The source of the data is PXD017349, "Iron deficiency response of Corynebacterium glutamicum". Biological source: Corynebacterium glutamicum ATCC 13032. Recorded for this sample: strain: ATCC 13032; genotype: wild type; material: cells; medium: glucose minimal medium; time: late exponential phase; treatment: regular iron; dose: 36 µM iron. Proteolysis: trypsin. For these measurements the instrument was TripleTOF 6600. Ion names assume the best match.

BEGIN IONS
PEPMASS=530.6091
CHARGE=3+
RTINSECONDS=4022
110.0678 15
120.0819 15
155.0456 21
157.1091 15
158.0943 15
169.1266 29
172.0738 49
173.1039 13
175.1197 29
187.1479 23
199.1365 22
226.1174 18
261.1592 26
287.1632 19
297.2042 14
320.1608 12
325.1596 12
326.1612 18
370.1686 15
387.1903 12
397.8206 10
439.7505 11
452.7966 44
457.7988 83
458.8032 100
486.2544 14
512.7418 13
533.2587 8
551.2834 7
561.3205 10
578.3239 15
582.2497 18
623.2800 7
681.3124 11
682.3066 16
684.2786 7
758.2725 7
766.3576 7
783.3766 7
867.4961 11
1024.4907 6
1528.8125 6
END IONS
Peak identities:
mz,ion
155.0456,b2-NH3
157.1091,y1-H2O
158.0943,y1-NH3
172.0738,b2
175.1197,y1
512.7418,y8++
582.2497,y4
681.3124,y5
1024.4907,y8
Proposed sequence: GNVVPVEITVYEDR
Probability correct: 90%
Chemical formula: C70H112N18O24
Calculated monoisotopic mass: 1588.8097 Da
Error: -2.6 ppm
Matched intensity: 22%
Bonds covered: 5 of 13
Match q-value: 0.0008
From protein: Large ribosomal subunit protein uL11 (rplK, Q9LAK6)
Order not fixed by the main ion series: G1-N2, V3-V6, E7-T9, Y11-D13